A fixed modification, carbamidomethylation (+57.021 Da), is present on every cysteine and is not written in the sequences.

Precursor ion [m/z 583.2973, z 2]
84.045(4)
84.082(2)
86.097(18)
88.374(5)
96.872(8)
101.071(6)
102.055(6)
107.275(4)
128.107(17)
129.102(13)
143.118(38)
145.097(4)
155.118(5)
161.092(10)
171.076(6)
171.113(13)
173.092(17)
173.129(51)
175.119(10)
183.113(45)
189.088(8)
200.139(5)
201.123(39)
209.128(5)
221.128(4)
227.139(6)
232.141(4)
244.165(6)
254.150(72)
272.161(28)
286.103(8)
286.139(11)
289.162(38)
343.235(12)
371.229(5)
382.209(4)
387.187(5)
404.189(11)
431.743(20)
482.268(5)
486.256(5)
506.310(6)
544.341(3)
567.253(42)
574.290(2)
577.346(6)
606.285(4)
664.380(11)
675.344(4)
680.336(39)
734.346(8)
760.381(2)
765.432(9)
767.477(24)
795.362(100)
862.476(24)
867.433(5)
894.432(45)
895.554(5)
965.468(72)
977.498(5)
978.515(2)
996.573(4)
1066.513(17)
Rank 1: VTAVDIYDGGR, 99%
Modified residues: none; Calculated monoisotopic mass: 1164.5775 Da; Matched intensity: 73%; Cleavages seen: 10 of 10; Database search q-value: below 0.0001; Neutral mass: 1164.580 Da; Stretches of unproven order: none
Ions assigned:
mz,ion
795.362,y7
965.468,y9
254.150,b3-H2O
173.129,a2
183.113,b2-H2O
894.432,y8
567.253,y5
201.123,b2
680.336,y6
143.118,internal-AV-CO
289.162,y3
272.161,b3
86.097,imm L/I
1066.513,y10
173.092,internal-TA
171.113,internal-AV
343.235,a4
286.139,internal-AVD
404.189,y4
175.119,y1
244.165,a3
371.229,b4
387.187,internal-TAVD
486.256,b5
145.097,internal-TA-CO
232.141,y2
574.290,p-H2O(2+)

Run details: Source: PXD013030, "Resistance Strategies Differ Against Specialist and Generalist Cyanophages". Experimental condition: organism: Synechococcus; treatment: cyanophage infection. Peptides were generated by digestion with trypsin. MS2 spectra: HCD, acquired on Q Exactive.